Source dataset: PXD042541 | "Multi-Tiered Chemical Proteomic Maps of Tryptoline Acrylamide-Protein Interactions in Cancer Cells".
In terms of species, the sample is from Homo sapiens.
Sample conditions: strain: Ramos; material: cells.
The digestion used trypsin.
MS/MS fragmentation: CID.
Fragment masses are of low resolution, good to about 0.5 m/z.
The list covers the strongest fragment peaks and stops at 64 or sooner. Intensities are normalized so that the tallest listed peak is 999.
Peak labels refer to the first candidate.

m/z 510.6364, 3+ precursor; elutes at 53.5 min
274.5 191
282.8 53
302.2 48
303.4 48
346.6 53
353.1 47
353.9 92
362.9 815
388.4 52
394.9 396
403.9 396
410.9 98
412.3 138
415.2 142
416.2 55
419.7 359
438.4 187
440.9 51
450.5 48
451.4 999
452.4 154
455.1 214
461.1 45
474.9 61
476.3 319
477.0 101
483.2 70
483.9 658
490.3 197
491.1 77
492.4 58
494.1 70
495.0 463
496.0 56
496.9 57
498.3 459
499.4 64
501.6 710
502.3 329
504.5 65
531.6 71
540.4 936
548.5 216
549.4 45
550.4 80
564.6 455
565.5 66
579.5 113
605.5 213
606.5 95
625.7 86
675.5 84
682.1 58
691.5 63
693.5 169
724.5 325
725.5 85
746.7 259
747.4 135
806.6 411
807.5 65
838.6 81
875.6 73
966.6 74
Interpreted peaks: y1+ (451.4) | y2+ (564.6) | y2++ (282.8) | y3+ (724.5) | y3++ (362.9) | y4++ (419.7) | b4+ (693.5) | b5+ (806.6) | b5++ (403.9) | b6+ (966.6) | b6++ (483.9) | b7++ (540.4) | b5-H2O++ (394.9) | b6-H2O++ (474.9) | y1+ 13C (452.4) | y2+ 13C (565.5) | y3+ 13C (725.5) | b5+ 13C (807.5)
Best match: [+304.2071]-ADTTIC[+57.0215]LK[+304.2071] (probable)
Mods: a TMTpro tag on the N-terminus, carbamidomethylation on C6 and a TMTpro tag on K8
Elemental formula: C54[13C]14H118N12[15N]4O20S
Calculated monoisotopic mass: 1528.8780 Da
Bond coverage: 4 of 7
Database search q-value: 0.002
Protein match: Receptor-type tyrosine-protein phosphatase C (PTPRC, P08575)
Protein positions: 317-324
Measured neutral mass: 1528.887 Da